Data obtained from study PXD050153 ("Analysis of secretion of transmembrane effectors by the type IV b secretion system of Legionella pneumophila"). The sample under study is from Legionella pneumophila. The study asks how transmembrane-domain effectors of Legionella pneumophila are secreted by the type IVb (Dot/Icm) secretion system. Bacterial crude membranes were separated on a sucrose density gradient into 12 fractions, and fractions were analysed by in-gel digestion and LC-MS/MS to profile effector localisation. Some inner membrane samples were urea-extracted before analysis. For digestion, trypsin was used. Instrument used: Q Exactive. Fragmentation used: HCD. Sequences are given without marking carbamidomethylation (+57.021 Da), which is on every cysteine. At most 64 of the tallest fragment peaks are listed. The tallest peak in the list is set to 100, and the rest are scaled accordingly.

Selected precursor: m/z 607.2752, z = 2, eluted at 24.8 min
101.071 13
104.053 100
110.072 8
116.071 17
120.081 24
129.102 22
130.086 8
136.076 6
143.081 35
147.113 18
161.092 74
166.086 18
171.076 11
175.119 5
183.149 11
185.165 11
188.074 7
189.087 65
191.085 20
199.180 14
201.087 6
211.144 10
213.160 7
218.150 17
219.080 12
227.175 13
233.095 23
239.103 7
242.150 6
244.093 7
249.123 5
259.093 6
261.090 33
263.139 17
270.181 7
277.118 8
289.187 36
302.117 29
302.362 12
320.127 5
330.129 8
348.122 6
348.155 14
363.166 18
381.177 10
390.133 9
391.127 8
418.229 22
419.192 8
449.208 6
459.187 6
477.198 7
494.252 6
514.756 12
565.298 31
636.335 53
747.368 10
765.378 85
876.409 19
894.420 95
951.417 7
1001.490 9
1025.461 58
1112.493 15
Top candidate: TSMEEAFEAAK
ID confidence: 99%
Modified residues: none
Precursor neutral mass: 1212.536 Da
Peptide ends: one end was not made by the enzyme
Residues the ladder does not order: none
Annotated peaks:
imm(M)	104.053
y8	894.420
y7	765.378
a2	161.092
b2	189.087
y9	1025.461
y6	636.335
y3	289.187
AA internal	143.081
ME internal	261.090
y5	565.298
b3-H2O	302.117
imm(F)	120.081
ME-CO internal	233.095
y4	418.229
y1-H2O	129.102
SM-CO internal	191.085
y8-H2O	876.409
y1	147.113
y2	218.150
y10	1112.493
EAF internal	348.155
SM internal	219.080
b2-H2O	171.076
y7-H2O	747.368
MEE internal	390.133
AFEA internal	419.192
y1-NH3	130.086
FE internal	277.118
EEA internal	330.129
EEAF internal	477.198
EE internal	259.093
EA internal	201.087
SME internal	348.122
FE-CO internal	249.123
b3	320.127